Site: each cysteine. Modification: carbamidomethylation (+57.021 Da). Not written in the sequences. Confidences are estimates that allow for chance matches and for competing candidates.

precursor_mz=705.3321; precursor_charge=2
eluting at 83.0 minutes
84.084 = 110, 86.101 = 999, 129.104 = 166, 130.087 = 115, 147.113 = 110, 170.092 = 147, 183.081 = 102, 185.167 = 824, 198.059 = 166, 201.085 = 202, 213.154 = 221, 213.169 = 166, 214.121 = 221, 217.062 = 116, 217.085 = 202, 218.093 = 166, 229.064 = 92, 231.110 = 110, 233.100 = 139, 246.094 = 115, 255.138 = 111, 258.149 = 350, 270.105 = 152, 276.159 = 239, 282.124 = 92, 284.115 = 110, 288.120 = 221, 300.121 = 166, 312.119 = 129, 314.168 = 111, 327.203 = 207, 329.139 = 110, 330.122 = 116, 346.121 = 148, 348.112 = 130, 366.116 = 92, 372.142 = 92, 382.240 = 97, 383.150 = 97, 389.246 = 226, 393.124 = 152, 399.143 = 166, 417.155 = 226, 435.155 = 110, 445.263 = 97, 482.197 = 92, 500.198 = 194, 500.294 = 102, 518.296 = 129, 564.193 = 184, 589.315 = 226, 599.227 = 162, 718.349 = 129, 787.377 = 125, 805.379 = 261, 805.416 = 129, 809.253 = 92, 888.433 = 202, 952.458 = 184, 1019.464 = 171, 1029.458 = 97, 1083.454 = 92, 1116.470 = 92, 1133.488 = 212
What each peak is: 147.113 (y1 +K); 276.159 (y2 +E); 389.246 (y3 +I); 589.315 (y5 +AE); 718.349 (y6 +E); 805.379 (y7 +S); 1083.454 (y9 +MM(+15.99)); 327.203 (b3 +IVN); 130.087 (y1-NH3); 258.149 (y2-H2O); 787.377 (y7-H2O); 888.433 (y8-CH4SO); 1019.464 (y9-CH4SO); 185.167 (a2); 288.120 (internal-SEA); 314.168 (internal-AEI); 366.116 (internal-MM(+15.99)S); 393.124 (internal-NMM(+15.99)); 435.155 (internal-M(+15.99)SEA)
Candidate sequences:
  IVNMM(+15.99)SEAEIEK: 60%
  IVNM(+15.99)MSEAEIEK: 40%
From protein: Cytochrome c-553 (HP_1227, O25825)
Protein positions: 47-58
Species: Helicobacter pylori
Precursor neutral mass: 1408.650 Da

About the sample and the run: Bacterial cell lysates digested with trypsin, with phosphopeptide analysis; LC-MS/MS on Q Exactive and TripleTOF 5600 instruments. Experimental condition: organism: Helicobacter pylori. Digestion enzyme: trypsin.